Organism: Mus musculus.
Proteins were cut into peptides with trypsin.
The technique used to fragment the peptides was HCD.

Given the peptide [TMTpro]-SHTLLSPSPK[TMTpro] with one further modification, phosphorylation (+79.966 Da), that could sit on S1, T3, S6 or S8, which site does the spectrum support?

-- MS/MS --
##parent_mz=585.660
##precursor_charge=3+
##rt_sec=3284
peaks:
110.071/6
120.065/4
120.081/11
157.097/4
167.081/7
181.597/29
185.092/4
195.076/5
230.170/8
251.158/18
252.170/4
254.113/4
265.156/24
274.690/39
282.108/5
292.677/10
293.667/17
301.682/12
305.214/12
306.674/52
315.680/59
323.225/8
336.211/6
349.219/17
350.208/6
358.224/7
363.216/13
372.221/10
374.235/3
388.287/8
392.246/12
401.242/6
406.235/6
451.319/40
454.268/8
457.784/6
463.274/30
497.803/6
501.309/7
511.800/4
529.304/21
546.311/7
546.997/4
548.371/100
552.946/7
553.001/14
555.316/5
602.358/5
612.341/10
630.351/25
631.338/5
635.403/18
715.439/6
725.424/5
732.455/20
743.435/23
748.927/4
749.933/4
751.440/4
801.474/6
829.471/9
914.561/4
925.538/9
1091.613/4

Position of the modification: S6. Written out: [TMTpro]-SHTLLS[Phospho]PSPK[TMTpro]. It is S6, and not S8, that fits y3 at 635.403 and y4 at 732.455. A modification at S6 accounts for b3++ at 315.680, b3 at 630.351 and b4 at 743.435, whereas one at T3 does not. Supporting ion data: b2++ at 265.156, b3++ at 315.680 and b3 at 630.351. Fit: S6, not S1.

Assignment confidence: very strong
Peaks accounted for:
mz,ion
110.071,imm H
157.097,internal PS-CO
167.081,internal PS-H2O
185.092,internal PS
265.156,b2++
274.690,y2++
305.214,cleaved tag
306.674,b3-H2O++
315.680,b3++
363.216,b4-H2O++
372.221,b4++
392.246,b1
401.242,y5-H3PO4++
451.319,y1
457.784,y6-H3PO4++
463.274,b6-H3PO4++
501.309,a2
511.800,b7-H3PO4++
529.304,b2
548.371,y2
553.001,precursor-H3PO4+++
555.316,b8-H3PO4++
602.358,a3
612.341,b3-H2O
630.351,b3
635.403,y3
715.439,a4
725.424,b4-H2O
732.455,y4
743.435,b4
801.474,y5-H3PO4
914.561,y6-H3PO4
925.538,b6-H3PO4